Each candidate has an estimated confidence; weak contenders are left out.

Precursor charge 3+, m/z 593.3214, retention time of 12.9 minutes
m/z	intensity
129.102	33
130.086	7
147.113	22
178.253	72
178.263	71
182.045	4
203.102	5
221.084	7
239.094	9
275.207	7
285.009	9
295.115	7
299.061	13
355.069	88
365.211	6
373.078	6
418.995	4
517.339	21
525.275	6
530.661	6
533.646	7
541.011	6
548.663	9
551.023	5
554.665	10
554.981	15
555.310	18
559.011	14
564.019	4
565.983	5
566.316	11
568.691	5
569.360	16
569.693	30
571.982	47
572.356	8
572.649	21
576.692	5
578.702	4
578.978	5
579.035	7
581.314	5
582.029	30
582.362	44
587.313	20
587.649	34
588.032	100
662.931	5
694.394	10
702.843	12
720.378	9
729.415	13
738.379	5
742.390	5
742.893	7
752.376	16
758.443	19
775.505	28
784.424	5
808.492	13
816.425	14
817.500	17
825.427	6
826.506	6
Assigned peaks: 147.113 [y1] | 275.207 [y2] | 729.415 [y6] | 365.211 [y6(2+)] | 694.394 [y12(2+)] | 758.443 [y13(2+)] | 554.981 [y14(3+)] | 525.275 [b9(2+)] | 702.843 [b12(2+)] | 752.376 [b13(2+)] | 816.425 [b14(2+)] | 129.102 [y1-H2O] | 130.086 [y1-NH3] | 587.313 [precursor-H2O(3+)] | 587.649 [precursor-NH3(3+)]
Potential peptides:
1. DM[Oxidation]KVRKSSTPEEVKK - 90%
Modified residues: oxidation on M2 | Theoretical neutral mass: 1776.9404 Da | Error: +1.1 ppm | Cleavages seen: 7 of 14 | Neutral mass: 1776.942 Da

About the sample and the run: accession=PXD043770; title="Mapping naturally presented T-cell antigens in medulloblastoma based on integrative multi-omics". Sample species: Homo sapiens. Recorded for this sample: material: brain tumor tissue; clinical group: medulloblastoma; extract: HLA class II immunoprecipitation (Tü39 and L243). The experiment did not involve protease digestion of the sample. Data were collected with HCD fragmentation on Orbitrap Fusion Lumos.